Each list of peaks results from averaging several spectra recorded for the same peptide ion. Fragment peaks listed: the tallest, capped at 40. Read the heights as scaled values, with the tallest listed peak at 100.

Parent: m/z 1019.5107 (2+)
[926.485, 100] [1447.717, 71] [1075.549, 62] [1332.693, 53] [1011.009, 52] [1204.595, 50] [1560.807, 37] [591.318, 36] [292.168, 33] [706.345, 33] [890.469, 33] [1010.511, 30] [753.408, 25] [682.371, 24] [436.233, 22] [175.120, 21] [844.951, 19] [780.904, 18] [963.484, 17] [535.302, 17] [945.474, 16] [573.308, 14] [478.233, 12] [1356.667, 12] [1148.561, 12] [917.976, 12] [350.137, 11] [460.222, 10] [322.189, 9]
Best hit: ADYKIDKEGQHAFVNFR
Probability correct: 99%
Lower-ranked matches: none
Monoisotopic mass: 2037.0068 Da
Cleavages seen: 14 of 16
Protein match: Protein YceI (yceI, P0A8X2)
Protein positions: 23-39
Residues the ladder does not order: A1-D2, G9-Q10
Assigned peaks:
175.12  y1
292.17  YK internal
322.19  y2
350.14  b3
436.23  y3
460.22  b4-H2O
478.23  b4
535.30  y4
573.31  b5-H2O
591.32  b5
682.37  y5
706.35  b6
753.41  y6
780.90  y13(2+)
844.95  y14(2+)
890.47  y7
917.98  y15-NH3(2+)
926.49  y15(2+)
945.47  b8-H2O
963.48  b8
1010.51  precursor-H2O(2+)
1011.01  precursor-NH3(2+)
1075.55  y9
1148.56  b10
1204.60  y10
1332.69  y11
1356.67  b12
1447.72  y12
1560.81  y13

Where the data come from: The sample was prepared from Escherichia coli. Fragment ions were generated by HCD.